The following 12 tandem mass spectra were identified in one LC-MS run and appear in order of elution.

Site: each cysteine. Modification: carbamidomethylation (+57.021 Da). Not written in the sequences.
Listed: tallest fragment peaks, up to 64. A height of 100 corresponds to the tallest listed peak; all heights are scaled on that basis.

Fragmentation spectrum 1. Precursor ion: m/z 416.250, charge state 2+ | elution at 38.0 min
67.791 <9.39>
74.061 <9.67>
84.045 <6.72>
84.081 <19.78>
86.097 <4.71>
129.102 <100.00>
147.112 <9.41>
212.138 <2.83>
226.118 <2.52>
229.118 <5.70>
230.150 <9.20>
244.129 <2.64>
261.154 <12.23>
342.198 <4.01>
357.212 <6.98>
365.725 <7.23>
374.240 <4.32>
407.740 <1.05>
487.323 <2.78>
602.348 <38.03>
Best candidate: TKDLLNK
Assignment confidence: near certain
Modified residues: none
Calculated monoisotopic mass: 830.4862 Da
Share of listed intensity explained: 93%
Protein match: Large ribosomal subunit protein uL4 (rplD, Q88QN4)
Protein's organism: Pseudomonas putida
Order not fixed by the main ion series: none
Fragment matches: y1 at 147.112, y2 at 261.154, y3 at 374.240, y4 at 487.323, y5 at 602.348, y6^2+ at 365.725, b2 at 230.150, y1-H2O at 129.102, y2-NH3 at 244.129, y3-NH3 at 357.212, b2-H2O at 212.138, a1 at 74.061, p-NH3^2+ at 407.740, int. DL at 229.118, int. DLL at 342.198, imm. K-NH3 at 84.081, imm. L/I at 86.097

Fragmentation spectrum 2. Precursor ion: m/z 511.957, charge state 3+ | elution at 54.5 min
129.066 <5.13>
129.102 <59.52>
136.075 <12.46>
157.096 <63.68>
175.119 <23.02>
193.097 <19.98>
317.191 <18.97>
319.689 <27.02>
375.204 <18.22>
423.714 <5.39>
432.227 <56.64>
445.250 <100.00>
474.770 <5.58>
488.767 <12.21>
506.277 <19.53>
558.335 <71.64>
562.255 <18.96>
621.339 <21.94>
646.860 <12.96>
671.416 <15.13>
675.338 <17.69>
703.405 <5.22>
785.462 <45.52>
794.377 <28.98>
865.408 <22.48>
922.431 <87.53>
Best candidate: GALKNHQNLIQAAR
Assignment confidence: near certain
Modified residues: none
Calculated monoisotopic mass: 1532.8536 Da
Share of listed intensity explained: 54%
Protein match: Bifunctional protein HldE (hldE, Q88D93)
Protein's organism: Pseudomonas putida
Order not fixed by the main ion series: G1-A2, K4-H6
Fragment matches: y1 at 175.119, y3 at 317.191, y4 at 445.250, y5 at 558.335, y6 at 671.416, y7 at 785.462, y11^2+ at 646.860, y12^2+ at 703.405, b2 at 129.066, b6 at 621.339, b7^2+ at 375.204, b8^2+ at 432.227, b9^2+ at 488.767, b8-NH3^2+ at 423.714, p-NH3^3+ at 506.277

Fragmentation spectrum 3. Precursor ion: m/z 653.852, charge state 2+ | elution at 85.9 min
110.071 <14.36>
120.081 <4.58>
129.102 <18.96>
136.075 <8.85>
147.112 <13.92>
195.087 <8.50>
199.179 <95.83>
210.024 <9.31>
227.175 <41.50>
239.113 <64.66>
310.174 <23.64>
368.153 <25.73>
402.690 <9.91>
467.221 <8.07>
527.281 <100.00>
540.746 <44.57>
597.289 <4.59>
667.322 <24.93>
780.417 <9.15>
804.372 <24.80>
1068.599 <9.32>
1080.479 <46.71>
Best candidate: THEVSLLPPEGK
Assignment confidence: very likely
Modified residues: none
Calculated monoisotopic mass: 1305.6929 Da
Share of listed intensity explained: 66%
Protein match: Uncharacterized protein (PP_3611, Q88GV6)
Protein's organism: Pseudomonas putida
Order not fixed by the main ion series: T1-H2, S5-L7, P8-G11
Fragment matches: y1 at 147.112, y5 at 527.281, y10 at 1068.599, b2 at 239.113, b3 at 368.153, b4 at 467.221, b7 at 780.417, y1-H2O at 129.102, int. LL-CO at 199.179, int. LL at 227.175, imm. H at 110.071

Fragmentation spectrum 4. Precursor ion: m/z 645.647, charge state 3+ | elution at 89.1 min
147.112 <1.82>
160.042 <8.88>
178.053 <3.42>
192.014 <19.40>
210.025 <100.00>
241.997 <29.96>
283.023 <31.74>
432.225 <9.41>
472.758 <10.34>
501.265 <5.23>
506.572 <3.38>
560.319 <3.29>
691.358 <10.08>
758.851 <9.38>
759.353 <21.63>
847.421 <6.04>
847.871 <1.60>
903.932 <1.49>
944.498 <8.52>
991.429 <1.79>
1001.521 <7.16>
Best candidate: KLDVCTGCGPGVMKGPMK
Assignment confidence: very likely
Modified residues: only the fixed ones
Calculated monoisotopic mass: 1933.9246 Da
Share of listed intensity explained: 20%
Protein match: AMP nucleosidase (PP_3662, Q88GQ6)
Protein's organism: Pseudomonas putida
Order not fixed by the main ion series: K1-C8, P10-V12, G15-M17
Fragment matches: y1 at 147.112, y4 at 432.225, y5 at 560.319, y6 at 691.358, y9 at 944.498, y9^2+ at 472.758, y10 at 1001.521, y10^2+ at 501.265, b9 at 991.429

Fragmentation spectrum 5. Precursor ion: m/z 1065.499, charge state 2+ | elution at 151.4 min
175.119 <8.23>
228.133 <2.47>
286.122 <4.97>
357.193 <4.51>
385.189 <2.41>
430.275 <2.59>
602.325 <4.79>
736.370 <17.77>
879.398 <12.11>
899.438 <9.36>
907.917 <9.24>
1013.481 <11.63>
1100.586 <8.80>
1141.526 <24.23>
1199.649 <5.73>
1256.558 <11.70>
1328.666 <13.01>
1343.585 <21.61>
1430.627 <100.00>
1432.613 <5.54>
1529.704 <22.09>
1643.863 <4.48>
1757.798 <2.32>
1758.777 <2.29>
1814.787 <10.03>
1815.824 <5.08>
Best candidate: TTLGPMVSSDGANYGGAFSAAR
Assignment confidence: near certain
Modified residues: none
Calculated monoisotopic mass: 2128.9848 Da
Share of listed intensity explained: 82%
Protein match: Peptidase, M23/M37 family (PP_5057, Q88CX3)
Protein's organism: Pseudomonas putida
Order not fixed by the main ion series: T1-L3, P5-M6, G11-A12, G15-A21
Fragment matches: y1 at 175.119, y8 at 736.370, y9 at 899.438, y10 at 1013.481, y12 at 1141.526, y13 at 1256.558, y14 at 1343.585, y15 at 1430.627, y16 at 1529.704, y18 at 1757.798, y18^2+ at 879.398, y19 at 1814.787, y19^2+ at 907.917, int. GPM at 286.122, int. GPMV at 385.189

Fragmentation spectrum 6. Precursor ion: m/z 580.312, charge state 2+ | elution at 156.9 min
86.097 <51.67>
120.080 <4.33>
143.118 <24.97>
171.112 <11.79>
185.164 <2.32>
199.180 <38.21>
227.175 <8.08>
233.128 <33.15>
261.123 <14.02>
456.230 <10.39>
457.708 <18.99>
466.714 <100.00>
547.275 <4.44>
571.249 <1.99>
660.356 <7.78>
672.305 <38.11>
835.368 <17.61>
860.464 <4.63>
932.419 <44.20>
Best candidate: GLESLLAEEAK
Assignment confidence: very likely
Modified residues: none
Calculated monoisotopic mass: 1158.6132 Da
Share of listed intensity explained: 24%
Protein match: Ribosomal RNA large subunit methyltransferase K/L (rlmL, Q88L39)
Protein's organism: Pseudomonas putida
Order not fixed by the main ion series: G1-L2, S4-L5, A7-K11
Fragment matches: y5 at 547.275, y6 at 660.356, y8 at 860.464, b2 at 171.112, a2 at 143.118, imm. L/I at 86.097

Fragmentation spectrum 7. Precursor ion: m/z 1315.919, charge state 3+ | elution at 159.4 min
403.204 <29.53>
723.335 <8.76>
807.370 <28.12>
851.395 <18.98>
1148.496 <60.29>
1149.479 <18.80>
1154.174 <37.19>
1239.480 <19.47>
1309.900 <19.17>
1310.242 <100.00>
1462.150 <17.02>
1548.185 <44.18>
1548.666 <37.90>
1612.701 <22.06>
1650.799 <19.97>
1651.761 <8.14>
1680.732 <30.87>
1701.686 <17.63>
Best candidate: ASAAADVHQGDLNLSAEPREPDLFSDSDDDFAADNNR
Assignment confidence: very likely
Modified residues: none
Calculated monoisotopic mass: 3944.7321 Da
Share of listed intensity explained: 77%
Protein match: Cell division protein ZipA (zipA, Q88F24)
Protein's organism: Pseudomonas putida
Order not fixed by the main ion series: A1-V7, G10-D11, L12-E17, P18-D22, L23-D26, S27-D30, F31-D34, N35-R37
Fragment matches: y3 at 403.204, y7 at 807.370, y11 at 1239.480, y15 at 1701.686, y20^2+ at 1148.496, y26^2+ at 1462.150, y28^2+ at 1548.185, y30^2+ at 1680.732, b8 at 723.335, b9 at 851.395, b17 at 1650.799, p-H2O^3+ at 1309.900, p-NH3^3+ at 1310.242

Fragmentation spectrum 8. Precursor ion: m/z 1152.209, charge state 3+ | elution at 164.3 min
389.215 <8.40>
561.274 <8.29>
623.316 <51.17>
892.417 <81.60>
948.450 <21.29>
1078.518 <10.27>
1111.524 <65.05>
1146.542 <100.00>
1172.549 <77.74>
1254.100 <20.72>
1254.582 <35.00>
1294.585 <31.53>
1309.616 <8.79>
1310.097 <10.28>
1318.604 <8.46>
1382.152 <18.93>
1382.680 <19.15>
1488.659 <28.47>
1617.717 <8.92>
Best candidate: NLADFMKQYPQTTTVVEGHTDSVGPDAYNQK
Assignment confidence: very likely
Modified residues: none
Calculated monoisotopic mass: 3453.6147 Da
Share of listed intensity explained: 90%
Protein match: Outer membrane porin F (oprF, Q88L46)
Protein's organism: Pseudomonas putida
Order not fixed by the main ion series: N1-F5, K7-Q8, P10-V16, G18-H19, T20-D21, S22-V23, G24-D26, A27-Y28, N29-K31
Fragment matches: y3 at 389.215, y5 at 623.316, y8 at 892.417, y10 at 1078.518, y12 at 1294.585, y14 at 1488.659, y15 at 1617.717, y22^2+ at 1172.549, y23^2+ at 1254.100, y25^2+ at 1382.152, b5 at 561.274, b8 at 948.450, b9 at 1111.524, y24-NH3^2+ at 1309.616, b11-H2O at 1318.604, p-NH3^3+ at 1146.542

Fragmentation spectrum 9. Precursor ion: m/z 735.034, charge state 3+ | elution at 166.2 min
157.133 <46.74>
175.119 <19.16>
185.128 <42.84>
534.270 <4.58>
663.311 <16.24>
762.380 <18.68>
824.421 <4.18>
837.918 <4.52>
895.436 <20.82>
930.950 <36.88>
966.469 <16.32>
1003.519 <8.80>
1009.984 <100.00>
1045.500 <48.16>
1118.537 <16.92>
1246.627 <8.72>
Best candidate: IASAADEEGLKDLQVEMIDR
Assignment confidence: near certain
Modified residues: none
Calculated monoisotopic mass: 2202.0838 Da
Share of listed intensity explained: 97%
Protein match: Transcription-repair-coupling factor (mfd, Q88KZ1)
Protein's organism: Pseudomonas putida
Order not fixed by the main ion series: E7-K11, L13-Q14, M17-D19
Fragment matches: y1 at 175.119, y4 at 534.270, y5 at 663.311, y6 at 762.380, y8 at 1003.519, y9 at 1118.537, y14^2+ at 837.918, y15^2+ at 895.436, y16^2+ at 930.950, y17^2+ at 966.469, y18^2+ at 1009.984, y19^2+ at 1045.500, b2 at 185.128, a2 at 157.133

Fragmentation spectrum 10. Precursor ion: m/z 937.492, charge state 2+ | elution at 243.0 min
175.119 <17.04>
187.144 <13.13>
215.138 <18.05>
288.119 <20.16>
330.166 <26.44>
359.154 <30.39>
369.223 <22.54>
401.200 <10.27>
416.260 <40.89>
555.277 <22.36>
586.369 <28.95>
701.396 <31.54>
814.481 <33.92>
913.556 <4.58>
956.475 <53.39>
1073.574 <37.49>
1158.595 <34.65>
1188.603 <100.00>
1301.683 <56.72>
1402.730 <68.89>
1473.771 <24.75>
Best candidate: ITDAATLDCVIDAVGALR
Assignment confidence: near certain
Modified residues: only the fixed ones
Calculated monoisotopic mass: 1872.9615 Da
Share of listed intensity explained: 84%
Protein match: Amino-acid acetyltransferase (argA, P0A0Z9)
Protein's organism: Pseudomonas putida
Order not fixed by the main ion series: I1-T2, A13-V14, G15-L17
Fragment matches: y1 at 175.119, y4 at 416.260, y6 at 586.369, y7 at 701.396, y8 at 814.481, y9 at 913.556, y10 at 1073.574, y11 at 1188.603, y12 at 1301.683, y13 at 1402.730, y14 at 1473.771, b2 at 215.138, b3 at 330.166, b4 at 401.200, b6-H2O at 555.277, a2 at 187.144, int. TDA at 288.119, int. TDAA at 359.154

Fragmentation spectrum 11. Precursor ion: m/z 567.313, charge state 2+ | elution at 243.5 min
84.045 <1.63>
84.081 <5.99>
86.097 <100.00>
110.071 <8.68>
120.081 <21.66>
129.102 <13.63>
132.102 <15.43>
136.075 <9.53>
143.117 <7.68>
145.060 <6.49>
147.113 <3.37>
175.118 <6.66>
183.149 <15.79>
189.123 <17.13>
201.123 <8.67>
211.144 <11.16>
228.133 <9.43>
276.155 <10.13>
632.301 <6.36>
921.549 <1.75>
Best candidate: VQAAFDILSGL
Assignment confidence: near certain
Modified residues: none
Calculated monoisotopic mass: 1132.6128 Da
Share of listed intensity explained: 70%
Protein match: Beta-lactamase (ampC, Q88IX3)
Protein's organism: Pseudomonas putida
Order not fixed by the main ion series: V1-Q2, A3-D6
Fragment matches: y1 at 132.102, y2 at 189.123, y3 at 276.155, b2 at 228.133, b6 at 632.301, int. SG at 145.060, int. LS at 201.123, imm. Q-NH3 at 84.045, imm. L/I at 86.097, imm. F at 120.081

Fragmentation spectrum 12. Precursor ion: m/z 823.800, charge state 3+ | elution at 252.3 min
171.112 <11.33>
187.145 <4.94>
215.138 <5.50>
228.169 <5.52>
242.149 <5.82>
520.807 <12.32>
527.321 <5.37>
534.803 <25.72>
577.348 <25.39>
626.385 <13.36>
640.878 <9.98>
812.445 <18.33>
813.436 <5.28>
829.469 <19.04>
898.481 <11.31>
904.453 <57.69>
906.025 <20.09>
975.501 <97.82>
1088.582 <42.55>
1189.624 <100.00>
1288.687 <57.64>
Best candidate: GIVKEVDAKGAIVTLADDIEATLK
Assignment confidence: very likely
Modified residues: none
Calculated monoisotopic mass: 2468.3738 Da
Share of listed intensity explained: 89%
Protein match: 30S ribosomal protein S1 (rpsA, Q88M03)
Protein's organism: Pseudomonas putida
Order not fixed by the main ion series: G1-I2, V3-E5, D7-A8, K9-A11, I19-K24
Fragment matches: y8 at 904.453, y9 at 975.501, y10 at 1088.582, y11 at 1189.624, y12 at 1288.687, y16^2+ at 829.469, b2 at 171.112, b5 at 527.321, b6 at 626.385, b8 at 812.445, b11^2+ at 534.803, b13^2+ at 640.878, b18^2+ at 898.481, int. TL-CO at 187.145, int. TL at 215.138, int. VK at 228.169, int. GAI at 242.149

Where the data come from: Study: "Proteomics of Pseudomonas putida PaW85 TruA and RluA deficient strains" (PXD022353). This sample is of Pseudomonas putida KT2440 origin. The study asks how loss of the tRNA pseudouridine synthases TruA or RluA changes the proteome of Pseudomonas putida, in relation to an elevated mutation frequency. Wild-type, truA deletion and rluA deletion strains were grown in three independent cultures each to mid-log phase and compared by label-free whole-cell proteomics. Conditions of this sample: strain: PaW85 (KT2440 isogenic); material: whole cells; genotype: wild type; medium: M9 glucose + casamino acids; time: mid-log phase. The protease used was trypsin. Instrument | LTQ Orbitrap XL.